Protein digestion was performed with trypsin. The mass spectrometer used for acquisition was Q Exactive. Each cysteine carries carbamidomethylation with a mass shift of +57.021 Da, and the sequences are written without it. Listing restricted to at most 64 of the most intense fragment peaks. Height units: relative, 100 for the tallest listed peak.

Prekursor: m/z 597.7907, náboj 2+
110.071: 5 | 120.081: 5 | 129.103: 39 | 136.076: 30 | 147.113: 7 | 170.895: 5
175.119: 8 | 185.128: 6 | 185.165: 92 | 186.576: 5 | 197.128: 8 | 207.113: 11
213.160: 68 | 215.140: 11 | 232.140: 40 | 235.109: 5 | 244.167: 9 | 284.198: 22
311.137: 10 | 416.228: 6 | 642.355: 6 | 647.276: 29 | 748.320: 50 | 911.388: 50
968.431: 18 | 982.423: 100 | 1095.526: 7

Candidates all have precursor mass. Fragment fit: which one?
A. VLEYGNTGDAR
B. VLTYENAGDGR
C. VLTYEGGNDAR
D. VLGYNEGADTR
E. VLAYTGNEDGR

Answer: E, VLAYTGNEDGR.

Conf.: 0.99
Labelled peaks: [(175.119, "y1"), (232.140, "y2"), (647.276, "y6"), (748.320, "y7"), (911.388, "y8"), (982.423, "y9"), (213.160, "b2"), (284.198, "b3"), (185.165, "a2"), (185.128, "internal LA"), (207.113, "internal AY-CO"), (235.109, "internal AY"), (136.076, "immonium Y")]